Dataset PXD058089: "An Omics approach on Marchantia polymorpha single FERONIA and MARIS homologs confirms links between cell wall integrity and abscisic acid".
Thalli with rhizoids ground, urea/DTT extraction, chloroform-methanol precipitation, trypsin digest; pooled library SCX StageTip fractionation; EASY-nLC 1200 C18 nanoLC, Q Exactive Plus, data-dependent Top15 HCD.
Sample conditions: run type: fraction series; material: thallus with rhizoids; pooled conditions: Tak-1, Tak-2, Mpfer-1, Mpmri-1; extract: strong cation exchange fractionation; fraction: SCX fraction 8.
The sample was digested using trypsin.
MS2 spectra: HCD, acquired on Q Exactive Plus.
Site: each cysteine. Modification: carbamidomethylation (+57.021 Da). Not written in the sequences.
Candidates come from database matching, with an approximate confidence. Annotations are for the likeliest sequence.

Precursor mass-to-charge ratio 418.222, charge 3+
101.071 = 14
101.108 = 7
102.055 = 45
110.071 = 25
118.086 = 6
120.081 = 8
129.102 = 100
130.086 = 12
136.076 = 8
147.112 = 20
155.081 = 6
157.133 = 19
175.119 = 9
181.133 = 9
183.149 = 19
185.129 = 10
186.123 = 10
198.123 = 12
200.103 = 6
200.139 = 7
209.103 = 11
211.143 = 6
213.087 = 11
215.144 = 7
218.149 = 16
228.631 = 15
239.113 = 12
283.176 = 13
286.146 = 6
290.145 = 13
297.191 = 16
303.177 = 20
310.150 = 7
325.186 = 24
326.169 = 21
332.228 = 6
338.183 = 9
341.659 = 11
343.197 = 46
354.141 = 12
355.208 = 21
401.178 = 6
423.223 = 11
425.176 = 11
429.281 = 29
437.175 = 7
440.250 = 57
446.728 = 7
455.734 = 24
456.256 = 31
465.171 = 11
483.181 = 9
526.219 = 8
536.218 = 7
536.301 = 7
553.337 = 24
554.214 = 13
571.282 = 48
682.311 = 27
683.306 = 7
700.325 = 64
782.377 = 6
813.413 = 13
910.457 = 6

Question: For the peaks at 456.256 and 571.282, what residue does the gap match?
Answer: With a residue mass of 115.027, aspartate (D) matches the gap of 115.026.

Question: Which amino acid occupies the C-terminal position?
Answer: K, lysine.

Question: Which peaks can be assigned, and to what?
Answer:
* 101.11 = a1
* 102.06 = immonium E
* 110.07 = immonium H
* 129.10 = y1-H2O
* 130.09 = y1-NH3
* 147.11 = y1
* 200.14 = y2-H2O
* 209.10 = int HA
* 211.14 = b2-NH3
* 213.09 = int DP
* 218.15 = y2
* 228.63 = y4++
* 239.11 = int TH
* 286.15 = y5++
* 310.15 = int THA
* 325.19 = b3-H2O
* 326.17 = b3-NH3
* 338.18 = y3-NH3
* 341.66 = y6-H2O++
* 343.20 = b3
* 354.14 = int DTH
* 355.21 = y3
* 423.22 = b4-NH3
* 425.18 = int DTHA
* 440.25 = b4
* 446.73 = y8-H2O++
* 455.73 = y8++
* 456.26 = y4
* 483.18 = int EDTH
* 553.34 = b5
* 571.28 = y5
* 682.31 = y6-H2O
* 700.33 = y6
* 813.41 = y7
* 910.46 = y8

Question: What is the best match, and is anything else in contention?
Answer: KVDPLEDTHAK - 0.99